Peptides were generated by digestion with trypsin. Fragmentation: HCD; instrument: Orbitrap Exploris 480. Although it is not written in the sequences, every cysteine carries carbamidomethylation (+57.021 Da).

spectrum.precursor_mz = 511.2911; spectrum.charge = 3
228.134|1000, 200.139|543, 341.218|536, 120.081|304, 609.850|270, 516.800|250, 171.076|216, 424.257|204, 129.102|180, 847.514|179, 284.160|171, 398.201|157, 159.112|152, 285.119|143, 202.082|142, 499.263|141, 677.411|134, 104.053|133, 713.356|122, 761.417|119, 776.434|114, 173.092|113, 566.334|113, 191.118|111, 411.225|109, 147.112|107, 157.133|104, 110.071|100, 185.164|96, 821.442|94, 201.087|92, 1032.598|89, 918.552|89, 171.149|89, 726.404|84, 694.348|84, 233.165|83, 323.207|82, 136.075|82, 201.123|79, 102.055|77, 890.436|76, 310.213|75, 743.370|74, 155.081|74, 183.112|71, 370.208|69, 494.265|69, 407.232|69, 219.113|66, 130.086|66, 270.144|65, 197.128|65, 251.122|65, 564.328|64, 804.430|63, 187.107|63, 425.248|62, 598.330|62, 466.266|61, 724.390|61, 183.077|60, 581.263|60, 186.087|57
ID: EALSVNAGIINKFR (0.99)
Theoretical neutral mass: 1530.8518 Da
Share of listed intensity explained: 30%
Backbone bonds with an ion: 8 of 13
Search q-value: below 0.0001
What each peak is:
- a1, 102.055
- imm(F), 120.081
- a2, 173.092
- b2-H2O, 183.077
- b2, 201.087
- int IIN, 341.218
- y7++, 424.257
- y9++, 516.800
- y4, 564.328
- y10++, 566.334
- y11++, 609.850
- y5, 677.411
- y7, 847.514
- y8, 918.552
- y9, 1032.598